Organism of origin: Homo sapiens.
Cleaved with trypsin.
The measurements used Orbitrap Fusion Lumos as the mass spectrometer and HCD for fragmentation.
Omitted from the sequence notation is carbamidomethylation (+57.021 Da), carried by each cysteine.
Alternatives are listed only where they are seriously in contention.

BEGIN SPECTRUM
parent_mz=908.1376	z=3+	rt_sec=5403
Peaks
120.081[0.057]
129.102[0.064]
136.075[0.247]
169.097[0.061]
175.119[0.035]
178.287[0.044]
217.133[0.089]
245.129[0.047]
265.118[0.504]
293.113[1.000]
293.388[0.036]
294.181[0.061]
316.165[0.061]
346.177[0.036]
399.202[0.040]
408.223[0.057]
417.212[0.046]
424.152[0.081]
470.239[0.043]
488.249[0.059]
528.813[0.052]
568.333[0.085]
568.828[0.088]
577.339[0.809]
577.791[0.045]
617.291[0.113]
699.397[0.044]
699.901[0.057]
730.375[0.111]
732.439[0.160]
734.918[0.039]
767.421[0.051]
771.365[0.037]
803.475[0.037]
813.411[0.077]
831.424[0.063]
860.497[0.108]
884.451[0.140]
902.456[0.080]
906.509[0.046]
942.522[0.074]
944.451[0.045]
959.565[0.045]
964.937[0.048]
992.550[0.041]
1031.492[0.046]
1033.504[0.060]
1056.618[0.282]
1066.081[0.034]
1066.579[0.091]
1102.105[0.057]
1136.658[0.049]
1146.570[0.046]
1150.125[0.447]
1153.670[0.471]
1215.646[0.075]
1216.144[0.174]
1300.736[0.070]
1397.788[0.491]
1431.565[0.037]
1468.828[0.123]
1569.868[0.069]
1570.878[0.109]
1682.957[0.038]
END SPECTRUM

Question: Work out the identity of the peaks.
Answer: b2 (293.11); y11^2 (577.34); a2 (265.12); y13 (1397.79); y11 (1153.67); y22^2 (1150.13); y10 (1056.62); immonium Y (136.08); y23^2 isotope (1216.14); y6 (732.44); y14 (1468.83); internal PAFTAE (617.29); y15 isotope (1570.88); y8 (860.50); internal PF-CO (217.13); y11-NH3^2 (568.83); b3 (424.15); prec-NH3^3 (902.46); y23^2 (1215.65); y12 (1300.74); y15 (1569.87); y1-H2O (129.10); internal PA (169.10); internal PPV (294.18); internal PAF (316.17); internal PAFTA (488.25); y13^2 isotope (699.90); y3 (408.22); immonium F (120.08); y10^2 (528.81); internal PF (245.13); y17^2 (906.51); internal PAFT (417.21); y9 (959.57); y13^2 (699.40); y19^2 (992.55); y14^2 (734.92); y16 (1682.96); y7 (803.48); y20^2 (1066.08)

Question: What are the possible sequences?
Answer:
#1 YEMPAFTAELTAPFPPVGAPVKFNK - 0.99

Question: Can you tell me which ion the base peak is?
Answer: m/z 293.113 is due to b2, that is, the first 2 residues (YE), charge 1+.

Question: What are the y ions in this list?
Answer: y3, y6, y7, y8, y9, y10, y11, y12, y13, y14, y15, y16, y17, y19, y20, y22 and y23.

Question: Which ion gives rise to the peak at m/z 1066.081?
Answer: Peak at m/z 1066.081, assigned y20^2: the last 20 residues (FTAELTAPFPPVGAPVKFNK), charge 2+.